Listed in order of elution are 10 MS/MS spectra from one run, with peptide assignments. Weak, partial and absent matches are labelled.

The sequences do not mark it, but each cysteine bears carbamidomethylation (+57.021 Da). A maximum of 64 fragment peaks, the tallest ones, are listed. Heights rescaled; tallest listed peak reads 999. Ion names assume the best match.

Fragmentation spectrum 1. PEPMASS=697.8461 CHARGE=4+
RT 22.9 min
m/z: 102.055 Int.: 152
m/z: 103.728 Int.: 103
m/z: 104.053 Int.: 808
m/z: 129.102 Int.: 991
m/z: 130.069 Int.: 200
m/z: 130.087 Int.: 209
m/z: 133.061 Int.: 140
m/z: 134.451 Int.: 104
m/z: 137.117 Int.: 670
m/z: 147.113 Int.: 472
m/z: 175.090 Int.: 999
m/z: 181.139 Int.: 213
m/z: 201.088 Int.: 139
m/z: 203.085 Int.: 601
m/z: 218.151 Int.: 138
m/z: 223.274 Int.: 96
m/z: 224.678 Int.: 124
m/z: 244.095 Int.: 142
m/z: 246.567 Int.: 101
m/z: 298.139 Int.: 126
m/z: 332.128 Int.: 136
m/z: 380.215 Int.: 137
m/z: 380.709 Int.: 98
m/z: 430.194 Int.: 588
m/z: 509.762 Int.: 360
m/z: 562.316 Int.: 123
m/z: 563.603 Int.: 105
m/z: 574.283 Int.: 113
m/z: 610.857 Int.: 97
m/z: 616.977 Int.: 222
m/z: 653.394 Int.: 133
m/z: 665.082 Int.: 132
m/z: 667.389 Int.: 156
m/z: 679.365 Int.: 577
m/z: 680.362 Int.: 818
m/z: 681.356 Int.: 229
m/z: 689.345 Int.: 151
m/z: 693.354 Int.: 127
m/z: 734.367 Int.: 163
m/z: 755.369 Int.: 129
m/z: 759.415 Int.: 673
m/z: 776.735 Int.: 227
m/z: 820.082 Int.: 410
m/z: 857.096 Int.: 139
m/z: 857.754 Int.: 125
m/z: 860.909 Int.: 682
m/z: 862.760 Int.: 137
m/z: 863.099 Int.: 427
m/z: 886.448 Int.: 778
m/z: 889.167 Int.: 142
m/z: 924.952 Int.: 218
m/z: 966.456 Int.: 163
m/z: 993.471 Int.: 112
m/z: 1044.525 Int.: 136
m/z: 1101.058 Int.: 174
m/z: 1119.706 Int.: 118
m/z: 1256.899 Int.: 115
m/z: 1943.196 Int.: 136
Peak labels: 147.113 y1 +K, 218.151 y2 +A, 509.762 y9²⁺, 574.283 y10²⁺ +E, 860.909 y15²⁺, 924.952 y16²⁺ +K, 616.977 y16³⁺, 993.471 y17²⁺ +H, 776.735 y20³⁺ +KLT, 862.760 y22³⁺ +EE, 886.448 y23³⁺ +A, 665.082 y23⁴⁺, 203.085 b2 +MA, 332.128 b3 +E, 857.754 b22³⁺, 129.102 y1-H2O, 130.087 y1-NH3, 175.090 a2, 693.354 precursor-H2O⁴⁺, 201.088 internal AE, 244.095 internal EN, 102.055 E immonium, 104.053 M immonium
Likeliest peptide: MAEEKLTHKMEANKENREAQMAAK
Assignment confidence: 90%
Theoretical neutral mass: 2787.3466 Da; Error: +3.1 ppm; Explained intensity: 50%; From protein: Stathmin (STMN1, P16949); Taxon: Homo sapiens

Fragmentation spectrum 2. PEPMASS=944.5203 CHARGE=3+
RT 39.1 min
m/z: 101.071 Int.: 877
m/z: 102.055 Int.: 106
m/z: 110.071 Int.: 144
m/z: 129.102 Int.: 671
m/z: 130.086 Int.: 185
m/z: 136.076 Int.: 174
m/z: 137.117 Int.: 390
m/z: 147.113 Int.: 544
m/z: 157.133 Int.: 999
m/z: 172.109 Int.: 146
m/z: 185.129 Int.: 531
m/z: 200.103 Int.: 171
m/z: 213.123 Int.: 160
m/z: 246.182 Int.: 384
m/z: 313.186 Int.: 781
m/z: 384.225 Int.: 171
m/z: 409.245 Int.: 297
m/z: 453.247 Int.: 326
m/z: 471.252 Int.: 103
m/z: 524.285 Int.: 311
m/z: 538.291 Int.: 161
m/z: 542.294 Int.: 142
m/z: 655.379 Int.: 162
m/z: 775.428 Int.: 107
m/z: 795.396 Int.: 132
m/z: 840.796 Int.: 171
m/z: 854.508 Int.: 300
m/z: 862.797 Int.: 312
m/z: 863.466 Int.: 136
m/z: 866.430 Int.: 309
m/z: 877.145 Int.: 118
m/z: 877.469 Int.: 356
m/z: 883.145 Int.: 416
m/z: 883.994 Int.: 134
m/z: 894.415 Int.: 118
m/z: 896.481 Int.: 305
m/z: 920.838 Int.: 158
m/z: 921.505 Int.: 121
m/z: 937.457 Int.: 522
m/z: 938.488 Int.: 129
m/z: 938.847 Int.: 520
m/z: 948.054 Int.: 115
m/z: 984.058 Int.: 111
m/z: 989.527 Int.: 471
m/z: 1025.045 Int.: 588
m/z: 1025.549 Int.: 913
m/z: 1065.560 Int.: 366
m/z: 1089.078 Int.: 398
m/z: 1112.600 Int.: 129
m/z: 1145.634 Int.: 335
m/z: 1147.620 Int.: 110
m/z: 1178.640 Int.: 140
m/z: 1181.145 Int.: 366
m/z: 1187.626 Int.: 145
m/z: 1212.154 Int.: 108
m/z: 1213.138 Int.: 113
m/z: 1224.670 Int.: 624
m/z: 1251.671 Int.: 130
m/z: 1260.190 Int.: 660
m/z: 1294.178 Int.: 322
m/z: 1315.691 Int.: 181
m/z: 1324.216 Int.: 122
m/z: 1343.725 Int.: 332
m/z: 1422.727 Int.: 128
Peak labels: 147.113 y1 +K, 246.182 y2 +V, 409.245 y3 +Y, 538.291 y4 +E, 795.396 y6 +QE, 866.430 y7 +A, 937.457 y8 +A, 1065.560 y9 +K, 1178.640 y10 +L, 775.428 y13²⁺ +KEN, 896.481 y16²⁺ +GGK, 989.527 y17²⁺ +W, 1025.045 y18²⁺ +A, 1089.078 y19²⁺ +K, 1145.634 y20²⁺ +L, 1181.145 y21²⁺ +A, 1224.670 y22²⁺ +S, 1260.190 y23²⁺ +A, 1324.216 y24²⁺ +Q, 883.145 y24³⁺, 920.838 y25³⁺ +L, 185.129 b2 +AL, 313.186 b3 +Q, 384.225 b4 +A, 471.252 b5 +S, 542.294 b6 +A, 655.379 b7 +L, 854.508 b9 +KA, 883.994 b17²⁺, 948.054 b18²⁺ +K, 1147.620 b22²⁺, 1212.154 b23²⁺ +E, 129.102 y1-H2O, 130.086 y1-NH3, 1251.671 y23-NH3²⁺, 1315.691 y24-NH3²⁺, 453.247 b5-H2O, 524.285 b6-H2O, 157.133 a2, 938.847 precursor-NH3³⁺, 172.109 internal QA-CO, 200.103 internal QA, 101.071 Q immonium, 102.055 E immonium, 136.076 Y immonium, 1025.549 y18²⁺ isotope
Likeliest peptide: ALQASALKAWGGKKENLKAAQEEYVK
Assignment confidence: 99%
Theoretical neutral mass: 2830.5341 Da; Error: +1.7 ppm; Explained intensity: 82%; From protein: Fructose-bisphosphate aldolase A (ALDOA, P04075); Taxon: Homo sapiens

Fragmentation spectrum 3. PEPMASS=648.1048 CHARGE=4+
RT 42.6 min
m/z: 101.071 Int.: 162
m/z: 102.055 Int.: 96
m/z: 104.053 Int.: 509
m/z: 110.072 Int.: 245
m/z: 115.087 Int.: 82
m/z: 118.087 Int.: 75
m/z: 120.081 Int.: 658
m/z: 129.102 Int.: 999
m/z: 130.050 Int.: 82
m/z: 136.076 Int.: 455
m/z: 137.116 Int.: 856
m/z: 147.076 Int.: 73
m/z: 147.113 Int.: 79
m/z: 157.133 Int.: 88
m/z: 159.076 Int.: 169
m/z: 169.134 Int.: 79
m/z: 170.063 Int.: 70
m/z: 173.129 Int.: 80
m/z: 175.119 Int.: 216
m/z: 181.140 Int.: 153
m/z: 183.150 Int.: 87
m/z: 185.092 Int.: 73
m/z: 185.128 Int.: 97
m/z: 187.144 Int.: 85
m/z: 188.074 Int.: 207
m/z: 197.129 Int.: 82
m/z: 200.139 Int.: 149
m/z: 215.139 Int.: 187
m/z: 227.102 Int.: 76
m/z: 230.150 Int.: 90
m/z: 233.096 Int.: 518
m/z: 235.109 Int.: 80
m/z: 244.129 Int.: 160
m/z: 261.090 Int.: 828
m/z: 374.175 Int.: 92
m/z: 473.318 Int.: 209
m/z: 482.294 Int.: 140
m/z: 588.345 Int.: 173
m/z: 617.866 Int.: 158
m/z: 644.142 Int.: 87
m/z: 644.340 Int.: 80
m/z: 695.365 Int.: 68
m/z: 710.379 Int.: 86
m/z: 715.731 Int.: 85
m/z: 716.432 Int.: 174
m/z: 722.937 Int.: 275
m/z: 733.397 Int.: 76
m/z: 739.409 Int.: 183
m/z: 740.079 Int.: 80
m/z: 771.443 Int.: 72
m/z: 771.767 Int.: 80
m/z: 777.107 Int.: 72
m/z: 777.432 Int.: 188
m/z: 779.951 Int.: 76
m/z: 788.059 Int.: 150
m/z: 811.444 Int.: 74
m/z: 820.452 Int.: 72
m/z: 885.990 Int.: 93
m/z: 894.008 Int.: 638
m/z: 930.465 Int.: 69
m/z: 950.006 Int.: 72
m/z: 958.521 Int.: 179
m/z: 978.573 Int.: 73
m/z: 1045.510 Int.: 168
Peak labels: 175.119 y1 +R, 473.318 y4 +GKL, 588.345 y5 +D, 716.432 y6 +K, 978.573 y8 +YV, 617.866 y10²⁺ +KQ, 722.937 y12²⁺ +PI, 482.294 y12³⁺, 779.951 y13²⁺ +N, 894.008 y15²⁺ +PM, 958.521 y16²⁺ +E, 715.731 y18³⁺ +TK, 739.409 y19³⁺ +A, 777.107 y20³⁺ +I, 261.090 b2 +ME, 374.175 b3 +I, 200.139 y3-NH3²⁺, 771.443 y13-NH3²⁺, 950.006 y16-NH3²⁺, 233.096 a2, 157.133 internal IA-CO, 185.128 internal IA, 227.102 internal EP, 230.150 internal TK, 244.129 internal KD, 101.071 Q immonium, 102.055 E immonium, 104.053 M immonium, 136.076 Y immonium
Likeliest peptide: MEIATKEPMNPIKQYVKDGKLR
Assignment confidence: 99%
Theoretical neutral mass: 2588.3818 Da; Error: +3.2 ppm; Explained intensity: 51%; From protein: Inorganic pyrophosphatase 2, mitochondrial (PPA2, Q9H2U2); Taxon: Homo sapiens

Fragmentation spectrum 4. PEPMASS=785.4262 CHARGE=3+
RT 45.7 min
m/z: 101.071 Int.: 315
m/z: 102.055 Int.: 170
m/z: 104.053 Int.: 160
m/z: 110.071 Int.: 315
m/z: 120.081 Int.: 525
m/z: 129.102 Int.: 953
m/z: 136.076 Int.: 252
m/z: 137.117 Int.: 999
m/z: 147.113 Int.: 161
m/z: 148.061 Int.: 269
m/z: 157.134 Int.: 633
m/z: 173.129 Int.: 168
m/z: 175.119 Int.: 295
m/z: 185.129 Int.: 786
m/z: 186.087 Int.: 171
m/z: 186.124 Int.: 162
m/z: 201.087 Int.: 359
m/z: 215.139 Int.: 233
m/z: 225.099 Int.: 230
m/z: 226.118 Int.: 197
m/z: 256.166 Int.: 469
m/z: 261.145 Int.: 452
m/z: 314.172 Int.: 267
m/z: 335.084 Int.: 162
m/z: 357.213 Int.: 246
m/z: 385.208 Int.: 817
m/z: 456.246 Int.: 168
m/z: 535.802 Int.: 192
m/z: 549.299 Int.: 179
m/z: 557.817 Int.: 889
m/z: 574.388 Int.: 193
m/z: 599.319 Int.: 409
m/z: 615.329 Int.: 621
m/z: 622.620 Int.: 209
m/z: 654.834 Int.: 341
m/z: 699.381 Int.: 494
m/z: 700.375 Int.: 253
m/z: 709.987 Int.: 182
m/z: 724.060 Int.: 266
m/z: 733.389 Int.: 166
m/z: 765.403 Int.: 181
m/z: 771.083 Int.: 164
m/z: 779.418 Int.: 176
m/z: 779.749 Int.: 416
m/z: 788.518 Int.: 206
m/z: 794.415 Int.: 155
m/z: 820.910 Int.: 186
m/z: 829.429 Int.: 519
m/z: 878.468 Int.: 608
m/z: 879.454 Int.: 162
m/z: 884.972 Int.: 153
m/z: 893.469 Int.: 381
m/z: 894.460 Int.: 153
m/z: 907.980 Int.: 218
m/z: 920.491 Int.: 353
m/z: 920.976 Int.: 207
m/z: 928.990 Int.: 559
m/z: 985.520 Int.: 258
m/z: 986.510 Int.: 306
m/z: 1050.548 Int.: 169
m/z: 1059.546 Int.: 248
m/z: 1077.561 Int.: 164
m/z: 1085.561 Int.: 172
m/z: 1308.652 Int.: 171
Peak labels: 175.119 y1 +R, 557.817 y9²⁺, 615.329 y10²⁺ +D, 829.429 y14²⁺, 893.469 y15²⁺ +K, 928.990 y16²⁺ +A, 700.375 y18³⁺ +EI, 185.129 b2 +AL, 256.166 b3 +A, 385.208 b4 +E, 549.299 y9-NH3²⁺, 820.910 y14-NH3²⁺, 157.134 a2, 357.213 a4, 779.418 precursor-H2O³⁺, 779.749 precursor-NH3³⁺, 314.172 internal LAE, 101.071 Q immonium, 102.055 E immonium, 104.053 M immonium
Likeliest peptide: ALAEIAKAELDDTPMRGRQLR
Assignment confidence: 90%
Theoretical neutral mass: 2353.2536 Da; Error: +1.3 ppm; Explained intensity: 40%; From protein: Splicing factor, proline- and glutamine-rich (SFPQ, P23246); Taxon: Homo sapiens

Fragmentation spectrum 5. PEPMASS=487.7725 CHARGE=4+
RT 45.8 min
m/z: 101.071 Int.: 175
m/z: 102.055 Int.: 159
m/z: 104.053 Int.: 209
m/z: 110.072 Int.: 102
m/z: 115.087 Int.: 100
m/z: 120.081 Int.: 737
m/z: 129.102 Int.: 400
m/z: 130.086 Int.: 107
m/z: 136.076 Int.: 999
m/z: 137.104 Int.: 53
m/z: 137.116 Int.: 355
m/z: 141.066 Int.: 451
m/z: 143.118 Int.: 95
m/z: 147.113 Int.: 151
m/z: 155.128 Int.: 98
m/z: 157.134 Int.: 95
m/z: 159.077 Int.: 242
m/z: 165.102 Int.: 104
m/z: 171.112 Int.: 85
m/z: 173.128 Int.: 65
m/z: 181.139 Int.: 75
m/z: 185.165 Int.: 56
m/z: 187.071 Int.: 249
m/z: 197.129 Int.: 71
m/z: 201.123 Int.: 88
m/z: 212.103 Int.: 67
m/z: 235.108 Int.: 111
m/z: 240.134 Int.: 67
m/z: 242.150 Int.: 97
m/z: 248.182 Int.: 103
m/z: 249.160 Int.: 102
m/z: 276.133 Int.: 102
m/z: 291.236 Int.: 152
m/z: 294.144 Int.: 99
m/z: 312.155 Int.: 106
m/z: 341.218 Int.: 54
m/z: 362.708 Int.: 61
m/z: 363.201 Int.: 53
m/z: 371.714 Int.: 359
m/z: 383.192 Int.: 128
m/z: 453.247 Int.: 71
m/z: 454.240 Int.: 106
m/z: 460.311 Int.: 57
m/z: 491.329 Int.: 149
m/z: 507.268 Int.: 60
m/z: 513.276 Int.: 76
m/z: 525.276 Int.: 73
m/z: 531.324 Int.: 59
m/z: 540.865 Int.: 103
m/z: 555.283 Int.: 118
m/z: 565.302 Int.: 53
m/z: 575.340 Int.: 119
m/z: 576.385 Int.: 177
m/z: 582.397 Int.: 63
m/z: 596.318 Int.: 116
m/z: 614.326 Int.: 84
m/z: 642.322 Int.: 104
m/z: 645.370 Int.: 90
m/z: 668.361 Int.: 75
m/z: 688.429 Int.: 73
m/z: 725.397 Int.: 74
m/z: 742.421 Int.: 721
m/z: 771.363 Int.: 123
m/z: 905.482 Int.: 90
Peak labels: 147.113 y1 +K, 531.324 y5, 645.370 y6 +N, 742.421 y7 +P, 371.714 y7²⁺, 905.482 y8 +Y, 453.247 y8²⁺, 187.071 b2 +AD, 129.102 y1-H2O, 130.086 y1-NH3, 201.123 y2-NH3, 725.397 y7-NH3, 363.201 y7-NH3²⁺, 565.302 y10-NH3²⁺, 159.077 a2, 212.103 internal PN, 242.150 internal LQ, 276.133 internal FQ, 341.218 internal VLQ, 454.240 internal PNNK, 525.276 internal PNNKA, 596.318 internal PNNKAA, 101.071 Q immonium, 120.081 F immonium, 136.076 Y immonium
Likeliest peptide: ADFQKVLQLYPNNKAAK
Assignment confidence: 90%
Theoretical neutral mass: 1947.0578 Da; Error: +1.6 ppm; Explained intensity: 54%; From protein: Peptidyl-prolyl cis-trans isomerase FKBP4 (FKBP4, Q02790); Taxon: Homo sapiens

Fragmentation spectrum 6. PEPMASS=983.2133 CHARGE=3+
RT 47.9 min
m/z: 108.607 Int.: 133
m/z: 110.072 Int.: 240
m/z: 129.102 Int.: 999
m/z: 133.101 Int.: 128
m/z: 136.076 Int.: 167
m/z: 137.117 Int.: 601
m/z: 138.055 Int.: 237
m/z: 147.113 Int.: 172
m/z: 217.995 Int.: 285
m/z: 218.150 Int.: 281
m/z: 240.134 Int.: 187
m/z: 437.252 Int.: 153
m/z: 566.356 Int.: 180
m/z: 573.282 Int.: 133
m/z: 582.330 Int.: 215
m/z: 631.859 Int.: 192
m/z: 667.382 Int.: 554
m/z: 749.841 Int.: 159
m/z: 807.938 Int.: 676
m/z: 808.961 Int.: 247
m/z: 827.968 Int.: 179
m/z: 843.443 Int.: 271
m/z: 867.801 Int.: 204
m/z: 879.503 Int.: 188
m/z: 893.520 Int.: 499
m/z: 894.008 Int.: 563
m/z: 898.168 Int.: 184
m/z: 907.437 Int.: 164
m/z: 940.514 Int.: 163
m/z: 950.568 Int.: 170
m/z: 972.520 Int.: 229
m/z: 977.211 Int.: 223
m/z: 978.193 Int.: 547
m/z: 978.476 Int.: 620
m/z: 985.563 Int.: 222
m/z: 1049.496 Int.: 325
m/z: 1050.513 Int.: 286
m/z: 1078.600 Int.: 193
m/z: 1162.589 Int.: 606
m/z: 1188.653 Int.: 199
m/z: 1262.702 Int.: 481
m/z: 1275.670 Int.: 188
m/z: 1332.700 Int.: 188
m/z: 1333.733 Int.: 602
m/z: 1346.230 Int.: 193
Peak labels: 147.113 y1 +K, 218.150 y2 +A, 907.437 y9, 978.476 y10 +A, 1049.496 y11 +A, 1162.589 y12 +L, 1275.670 y13 +I, 1332.700 y14 +G, 807.938 y17²⁺ +PGK, 843.443 y18²⁺ +A, 573.282 b5, 582.330 b10²⁺, 1262.702 b11 +V, 631.859 b11²⁺, 1333.733 b12 +A, 667.382 b12²⁺, 893.520 b17²⁺, 985.563 b19²⁺ +LA, 1078.600 b21²⁺ +AD, 129.102 y1-H2O, 940.514 y20-H2O²⁺, 240.134 b2-H2O, 827.968 b16-H2O²⁺, 977.211 precursor-H2O³⁺, 110.072 H immonium
Likeliest peptide: KELSDIAHRIVAPGKGILAADESTGSIAK
Assignment confidence: 90%
Theoretical neutral mass: 2946.6138 Da; Error: +1.4 ppm; Explained intensity: 63%; From protein: Fructose-bisphosphate aldolase A (ALDOA, P04075); Taxon: Homo sapiens

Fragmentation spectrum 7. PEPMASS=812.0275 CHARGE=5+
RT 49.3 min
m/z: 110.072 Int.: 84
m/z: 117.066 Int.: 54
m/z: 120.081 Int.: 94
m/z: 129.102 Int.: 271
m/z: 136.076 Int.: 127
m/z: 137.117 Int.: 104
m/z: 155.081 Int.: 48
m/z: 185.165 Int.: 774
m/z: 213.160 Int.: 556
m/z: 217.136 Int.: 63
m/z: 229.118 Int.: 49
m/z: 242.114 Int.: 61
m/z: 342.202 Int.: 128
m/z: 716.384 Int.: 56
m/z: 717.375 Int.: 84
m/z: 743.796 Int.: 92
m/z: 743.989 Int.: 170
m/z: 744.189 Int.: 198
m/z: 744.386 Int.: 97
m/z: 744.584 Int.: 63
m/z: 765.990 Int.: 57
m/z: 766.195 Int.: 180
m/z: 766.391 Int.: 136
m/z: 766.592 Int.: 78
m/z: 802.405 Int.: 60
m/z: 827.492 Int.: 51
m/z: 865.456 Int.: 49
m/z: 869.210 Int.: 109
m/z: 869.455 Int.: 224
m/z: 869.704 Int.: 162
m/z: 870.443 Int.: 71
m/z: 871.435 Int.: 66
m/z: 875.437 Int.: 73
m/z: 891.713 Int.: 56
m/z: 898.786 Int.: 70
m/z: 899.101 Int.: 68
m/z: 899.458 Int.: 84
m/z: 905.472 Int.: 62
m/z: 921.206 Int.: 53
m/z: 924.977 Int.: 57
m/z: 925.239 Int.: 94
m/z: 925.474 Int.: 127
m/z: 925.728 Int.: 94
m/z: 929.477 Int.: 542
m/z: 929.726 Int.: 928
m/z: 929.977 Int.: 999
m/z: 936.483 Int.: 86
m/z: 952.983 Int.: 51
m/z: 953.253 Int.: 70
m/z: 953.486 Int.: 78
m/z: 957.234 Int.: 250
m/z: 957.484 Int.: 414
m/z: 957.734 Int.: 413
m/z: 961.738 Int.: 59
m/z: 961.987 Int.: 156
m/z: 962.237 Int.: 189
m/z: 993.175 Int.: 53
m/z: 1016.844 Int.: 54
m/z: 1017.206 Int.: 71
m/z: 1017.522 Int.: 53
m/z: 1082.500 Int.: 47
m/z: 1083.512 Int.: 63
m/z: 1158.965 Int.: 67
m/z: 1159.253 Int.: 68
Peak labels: 870.443 y15²⁺, 898.786 y24³⁺, 936.483 y25³⁺ +L, 993.175 y27³⁺ +GL, 213.160 b2 +LV, 342.202 b3 +E, 185.165 a2, 110.072 H immonium
Likeliest peptide: LVEPGSPAEKAGLLAGDRLVEVN(deam)GENVEKETHQQVVSR
Assignment confidence: 50%
Close rivals: other 50%

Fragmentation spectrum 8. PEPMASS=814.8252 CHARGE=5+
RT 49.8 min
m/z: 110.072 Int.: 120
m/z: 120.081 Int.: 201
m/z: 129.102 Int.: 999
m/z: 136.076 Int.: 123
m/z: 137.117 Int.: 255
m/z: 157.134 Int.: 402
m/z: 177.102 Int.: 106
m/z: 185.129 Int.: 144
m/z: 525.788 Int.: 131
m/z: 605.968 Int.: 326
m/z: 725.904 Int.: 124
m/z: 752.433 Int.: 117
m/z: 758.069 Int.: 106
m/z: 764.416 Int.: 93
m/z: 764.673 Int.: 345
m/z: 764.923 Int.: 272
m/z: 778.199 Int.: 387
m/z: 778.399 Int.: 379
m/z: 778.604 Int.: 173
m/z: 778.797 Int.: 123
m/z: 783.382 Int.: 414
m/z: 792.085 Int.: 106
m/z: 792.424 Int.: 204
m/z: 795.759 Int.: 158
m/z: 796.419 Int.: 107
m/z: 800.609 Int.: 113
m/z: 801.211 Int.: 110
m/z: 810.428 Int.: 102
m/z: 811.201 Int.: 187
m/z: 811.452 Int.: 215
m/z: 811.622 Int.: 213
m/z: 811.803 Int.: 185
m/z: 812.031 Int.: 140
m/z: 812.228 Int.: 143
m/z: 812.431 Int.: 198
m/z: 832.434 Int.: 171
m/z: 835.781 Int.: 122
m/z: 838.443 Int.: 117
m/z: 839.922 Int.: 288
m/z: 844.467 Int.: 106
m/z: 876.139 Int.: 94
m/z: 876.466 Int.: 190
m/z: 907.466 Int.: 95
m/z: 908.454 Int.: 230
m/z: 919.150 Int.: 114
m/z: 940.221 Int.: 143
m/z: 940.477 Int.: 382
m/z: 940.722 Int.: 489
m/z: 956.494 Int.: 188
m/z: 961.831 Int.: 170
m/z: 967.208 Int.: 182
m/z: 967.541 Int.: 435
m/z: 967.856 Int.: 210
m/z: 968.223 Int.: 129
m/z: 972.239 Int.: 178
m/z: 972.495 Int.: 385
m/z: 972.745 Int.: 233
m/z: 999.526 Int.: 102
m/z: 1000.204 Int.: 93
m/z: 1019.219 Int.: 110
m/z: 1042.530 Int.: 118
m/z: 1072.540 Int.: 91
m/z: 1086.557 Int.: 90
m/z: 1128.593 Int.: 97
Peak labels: 525.788 y8²⁺, 783.382 y13²⁺, 839.922 y14²⁺ +I, 908.454 y15²⁺ +H, 605.968 y15³⁺, 972.495 y16²⁺ +K, 1072.540 y18²⁺ +EA, 758.069 y19³⁺ +K, 795.759 y20³⁺ +L, 838.443 y21³⁺ +Q, 876.139 y22³⁺ +I, 919.150 y23³⁺ +E, 961.831 y24³⁺ +Q, 999.526 y25³⁺ +L, 1042.530 y26³⁺ +E, 185.129 b2 +AL, 835.781 b21³⁺, 876.466 y7-H2O, 796.419 b7-H2O, 157.134 a2, 110.072 H immonium, 136.076 Y immonium
Likeliest peptide: ALKDEEKMELQEIQLKEAKHIAEEADRKYEEVAR
Assignment confidence: 90%
Theoretical neutral mass: 4069.0790 Da; Error: +2.6 ppm; Explained intensity: 31%; From protein: Tropomyosin alpha-3 chain (TPM3, P06753); Taxon: Homo sapiens

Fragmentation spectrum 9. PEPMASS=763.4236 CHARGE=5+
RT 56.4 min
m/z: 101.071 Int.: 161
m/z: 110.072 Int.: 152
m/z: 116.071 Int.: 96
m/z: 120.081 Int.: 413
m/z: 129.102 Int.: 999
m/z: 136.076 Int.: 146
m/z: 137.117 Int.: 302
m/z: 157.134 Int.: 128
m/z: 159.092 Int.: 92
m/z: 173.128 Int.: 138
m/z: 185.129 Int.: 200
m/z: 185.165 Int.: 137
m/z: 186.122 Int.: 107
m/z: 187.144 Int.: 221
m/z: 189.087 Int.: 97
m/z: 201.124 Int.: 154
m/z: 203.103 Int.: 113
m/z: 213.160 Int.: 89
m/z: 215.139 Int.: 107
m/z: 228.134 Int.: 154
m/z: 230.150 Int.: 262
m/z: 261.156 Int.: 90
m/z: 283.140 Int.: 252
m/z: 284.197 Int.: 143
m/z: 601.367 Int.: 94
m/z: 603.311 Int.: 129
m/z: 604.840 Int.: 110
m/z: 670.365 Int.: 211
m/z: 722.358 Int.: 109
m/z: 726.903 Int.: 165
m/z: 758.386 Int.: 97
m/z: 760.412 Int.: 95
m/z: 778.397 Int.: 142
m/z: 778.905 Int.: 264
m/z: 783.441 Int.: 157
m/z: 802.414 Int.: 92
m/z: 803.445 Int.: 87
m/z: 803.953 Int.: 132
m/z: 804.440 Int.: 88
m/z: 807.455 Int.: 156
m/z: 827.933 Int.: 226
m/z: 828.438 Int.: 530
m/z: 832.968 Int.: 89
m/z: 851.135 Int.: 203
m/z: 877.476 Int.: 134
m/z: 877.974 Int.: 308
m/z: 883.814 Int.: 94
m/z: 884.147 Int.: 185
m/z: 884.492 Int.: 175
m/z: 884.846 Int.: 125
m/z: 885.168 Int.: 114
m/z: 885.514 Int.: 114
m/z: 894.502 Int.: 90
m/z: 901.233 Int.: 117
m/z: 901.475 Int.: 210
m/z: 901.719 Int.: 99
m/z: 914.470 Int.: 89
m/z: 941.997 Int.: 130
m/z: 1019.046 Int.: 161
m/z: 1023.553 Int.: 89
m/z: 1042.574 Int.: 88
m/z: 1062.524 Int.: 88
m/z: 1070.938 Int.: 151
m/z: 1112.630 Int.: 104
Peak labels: 261.156 y2 +NK, 601.367 y6, 894.502 y9 +GVH, 1023.553 y10 +E, 604.840 y12²⁺ +GK, 670.365 y13²⁺ +M, 726.903 y14²⁺ +L, 783.441 y15²⁺ +L, 832.968 y16²⁺ +V, 884.846 y25³⁺, 1070.938 y30³⁺, 230.150 b2 +TK, 159.092 b3²⁺ +S, 603.311 b7, 1062.524 b11, 129.102 y1-H2O, 877.476 y9-NH3, 228.134 internal GGL, 283.140 internal GGAP, 284.197 internal GLI, 110.072 H immonium, 120.081 F immonium
Likeliest peptide: TKSTGGAPTFNVTVTKTDKTLVLLMGKEGVHGGLINK
Assignment confidence: 90%
Theoretical neutral mass: 3812.0870 Da; Error: -1.4 ppm; Explained intensity: 40%; From protein: Profilin-1 (PFN1, P07737); Taxon: Homo sapiens

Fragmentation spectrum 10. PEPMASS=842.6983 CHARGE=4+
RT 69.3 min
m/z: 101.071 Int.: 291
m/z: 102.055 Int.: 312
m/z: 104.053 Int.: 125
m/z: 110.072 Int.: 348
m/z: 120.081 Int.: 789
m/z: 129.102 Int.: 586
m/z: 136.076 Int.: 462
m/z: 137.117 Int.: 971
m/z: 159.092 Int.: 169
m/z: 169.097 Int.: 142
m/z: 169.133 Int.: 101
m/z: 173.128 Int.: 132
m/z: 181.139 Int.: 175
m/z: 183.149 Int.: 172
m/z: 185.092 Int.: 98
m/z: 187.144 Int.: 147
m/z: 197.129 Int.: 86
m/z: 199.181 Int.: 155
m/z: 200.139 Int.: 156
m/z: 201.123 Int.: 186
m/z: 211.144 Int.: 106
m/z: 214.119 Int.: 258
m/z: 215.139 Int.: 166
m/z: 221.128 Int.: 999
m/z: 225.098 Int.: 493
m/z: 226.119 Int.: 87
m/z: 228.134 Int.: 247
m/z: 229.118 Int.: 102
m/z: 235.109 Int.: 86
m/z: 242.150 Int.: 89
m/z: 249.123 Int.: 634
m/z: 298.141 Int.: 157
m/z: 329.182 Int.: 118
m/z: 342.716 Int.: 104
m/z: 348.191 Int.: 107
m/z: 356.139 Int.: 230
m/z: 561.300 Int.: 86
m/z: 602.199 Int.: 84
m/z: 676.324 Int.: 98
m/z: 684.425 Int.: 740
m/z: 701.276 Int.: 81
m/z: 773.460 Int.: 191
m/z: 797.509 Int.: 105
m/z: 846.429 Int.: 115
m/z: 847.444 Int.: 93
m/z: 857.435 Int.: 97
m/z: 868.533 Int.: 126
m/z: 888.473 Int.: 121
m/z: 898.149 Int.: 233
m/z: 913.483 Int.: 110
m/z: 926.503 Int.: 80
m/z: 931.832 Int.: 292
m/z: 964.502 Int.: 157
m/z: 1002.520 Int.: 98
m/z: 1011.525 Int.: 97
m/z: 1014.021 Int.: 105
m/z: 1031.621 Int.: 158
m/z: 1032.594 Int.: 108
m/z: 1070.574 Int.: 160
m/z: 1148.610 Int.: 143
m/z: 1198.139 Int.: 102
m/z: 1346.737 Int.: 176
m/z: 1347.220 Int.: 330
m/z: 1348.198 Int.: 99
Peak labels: 773.460 y8, 888.473 y9 +N(deam), 964.502 y18²⁺, 1014.021 y19²⁺ +V, 1070.574 y20²⁺ +L, 1148.610 y22²⁺ +GV, 1198.139 y23²⁺ +V, 1346.737 y26²⁺ +PAE, 898.149 y26³⁺, 931.832 y27³⁺ +T, 249.123 b2 +TF, 348.191 b3 +V, 129.102 y1-H2O, 221.128 a2, 228.134 internal LGG, 298.141 internal PAE, 329.182 internal NIT, 101.071 Q immonium, 102.055 E immonium, 120.081 F immonium, 136.076 Y immonium
Likeliest peptide: TFVNITPAEVGVLVGKDRSSFYVN(deam)GLTLGGQK
Assignment confidence: 90%
Theoretical neutral mass: 3366.7824 Da; Error: -5.4 ppm; Explained intensity: 46%; From protein: Profilin-1 (PFN1, P07737); Taxon: Homo sapiens

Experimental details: Organism of origin: Homo sapiens. Sample details: strain: MCF-7; material: cell lysate; method: SILAC, Q Exactive; silac pair: MCF-7 vs MCF-7 control. Digestion was done with trypsin. Fragment ions were generated by HCD.